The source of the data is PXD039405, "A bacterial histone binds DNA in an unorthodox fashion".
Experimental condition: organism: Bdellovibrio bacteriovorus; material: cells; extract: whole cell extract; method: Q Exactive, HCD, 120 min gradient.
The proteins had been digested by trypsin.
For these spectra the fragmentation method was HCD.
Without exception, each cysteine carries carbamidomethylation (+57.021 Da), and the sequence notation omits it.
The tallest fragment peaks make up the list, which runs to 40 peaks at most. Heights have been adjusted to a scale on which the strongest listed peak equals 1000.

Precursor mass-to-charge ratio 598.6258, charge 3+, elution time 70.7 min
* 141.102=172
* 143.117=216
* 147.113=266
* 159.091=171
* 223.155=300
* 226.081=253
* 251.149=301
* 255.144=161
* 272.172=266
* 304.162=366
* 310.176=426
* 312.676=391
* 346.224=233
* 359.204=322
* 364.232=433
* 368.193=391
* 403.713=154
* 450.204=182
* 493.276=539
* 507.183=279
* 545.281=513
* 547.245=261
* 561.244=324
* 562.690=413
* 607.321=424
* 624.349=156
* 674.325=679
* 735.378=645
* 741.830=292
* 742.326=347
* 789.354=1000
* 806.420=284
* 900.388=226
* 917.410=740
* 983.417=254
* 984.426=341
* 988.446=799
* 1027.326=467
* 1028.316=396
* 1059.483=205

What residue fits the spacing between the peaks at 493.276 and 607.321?
Observed difference: 114.045. Matching residue: asparagine (N). Residue mass: 114.043.

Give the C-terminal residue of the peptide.
Arginine (R)

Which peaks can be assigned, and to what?
272.17 is y2 +PR | 359.20 is y3 +S | 545.28 is y4 +W | 674.33 is y5 +E | 789.35 is y6 +D | 917.41 is y7 +Q | 988.45 is y8 +A | 1059.48 is y9 +A | 251.15 is b2 +HI | 364.23 is b3 +L | 493.28 is b4 +E | 607.32 is b5 +N | 304.16 is b5++ | 735.38 is b6 +Q | 368.19 is b6++ | 806.42 is b7 +A | 403.71 is b7++ | 255.14 is y2-NH3 | 900.39 is y7-NH3 | 450.20 is y7-H2O++ | 346.22 is b3-H2O | 223.16 is a2 | 159.09 is immonium W

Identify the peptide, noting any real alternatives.
HILENQAAQDEWSPR - near certain, 99%